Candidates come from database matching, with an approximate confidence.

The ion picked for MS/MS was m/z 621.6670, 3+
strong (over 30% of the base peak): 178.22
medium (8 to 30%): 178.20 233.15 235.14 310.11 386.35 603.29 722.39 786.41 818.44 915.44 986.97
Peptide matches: {"TK[+114.0429]EEALELINGYIQK": 0.60, "another sequence or form": 0.40}
Neutral mass: 1861.979 Da
Fragment matches: 722.39 (y6) | 786.41 (b6) | 915.44 (b7) | 818.44 (y7-NH3)

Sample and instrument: Sample from Homo sapiens. Sample conditions: strain: HEK293T; material: cells; genotype: mysterin ATPase mutant (K2426A/K2775A) overexpression; extract: K-ε-GG ubiquitin remnant peptide enrichment. Digestion enzyme: trypsin. MS/MS on Orbitrap Fusion Lumos, fragmentation by HCD.